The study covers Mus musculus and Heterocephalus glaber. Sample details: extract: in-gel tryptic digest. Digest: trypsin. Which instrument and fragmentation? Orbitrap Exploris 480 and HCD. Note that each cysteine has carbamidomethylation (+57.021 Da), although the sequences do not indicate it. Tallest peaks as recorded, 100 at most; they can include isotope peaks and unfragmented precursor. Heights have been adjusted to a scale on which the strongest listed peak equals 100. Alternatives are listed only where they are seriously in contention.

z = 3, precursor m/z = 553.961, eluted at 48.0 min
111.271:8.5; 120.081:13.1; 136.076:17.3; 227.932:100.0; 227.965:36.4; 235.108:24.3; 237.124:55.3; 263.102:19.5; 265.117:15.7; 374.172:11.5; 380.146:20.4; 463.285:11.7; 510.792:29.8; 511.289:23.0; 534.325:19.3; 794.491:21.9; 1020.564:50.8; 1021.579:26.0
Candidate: TYDFLPEFLASTKK [fairly high, 90%]
Chemical formula: C79H118N16O23 | Intensity explained: 66% | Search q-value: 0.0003 | Measured neutral mass: 1658.861 Da
Annotation:
120.081	immonium F
136.076	immonium Y
235.108	int(DF-CO)
237.124	a2
263.102	int(DF)
265.117	b2
374.172	int(PEF)
380.146	b3
463.285	y4
510.792	y9++
511.289	y9++ iso1
534.325	y5
794.491	y7
1020.564	y9